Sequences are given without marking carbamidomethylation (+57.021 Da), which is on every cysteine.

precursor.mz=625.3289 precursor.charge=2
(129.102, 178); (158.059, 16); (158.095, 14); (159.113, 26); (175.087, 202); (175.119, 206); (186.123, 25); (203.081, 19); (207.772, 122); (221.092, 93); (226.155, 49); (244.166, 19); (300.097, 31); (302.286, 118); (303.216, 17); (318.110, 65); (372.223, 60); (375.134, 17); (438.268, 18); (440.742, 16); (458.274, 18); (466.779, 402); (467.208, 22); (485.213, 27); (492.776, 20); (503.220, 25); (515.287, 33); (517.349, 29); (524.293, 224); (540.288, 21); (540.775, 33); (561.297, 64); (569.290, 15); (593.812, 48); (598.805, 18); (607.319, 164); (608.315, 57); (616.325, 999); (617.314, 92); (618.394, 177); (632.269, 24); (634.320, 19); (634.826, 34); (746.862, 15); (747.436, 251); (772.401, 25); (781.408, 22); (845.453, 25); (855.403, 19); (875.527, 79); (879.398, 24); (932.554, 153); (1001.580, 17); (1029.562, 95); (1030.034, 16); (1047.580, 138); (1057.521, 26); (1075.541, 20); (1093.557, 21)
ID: W[Oxidation]DGKETTIKR (90%)
Modifications: oxidation on W1
Molecular formula: C54H88N16O18
Calculated mass: 1248.6463 Da
Bonds covered: 8 of 9
Source protein: Myelin P2 protein (PMP2, P02689)
Residues: 98-107
Organism: Homo sapiens
Annotated peaks:
y1	175.119
y2	303.216
y4	517.349
y5	618.394
y6	747.436
y7	875.527
y7(2+)	438.268
y8	932.554
y8(2+)	466.779
y9	1047.580
y9(2+)	524.293
b2	318.110
b3	375.134
b4	503.220
b5	632.269
b9	1075.541
y1-17	158.095
y9-18	1029.562
y9-18(2+)	515.287
b2-18	300.097
b4-18	485.213
b9-18	1057.521
a1	175.087
precursor-18(2+)	616.325
GK internal	186.123

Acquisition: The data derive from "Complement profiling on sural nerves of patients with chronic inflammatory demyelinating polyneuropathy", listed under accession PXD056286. The sample was prepared from Homo sapiens. Enzyme used for proteolysis: trypsin. Fragmentation: HCD; instrument: Q Exactive HF.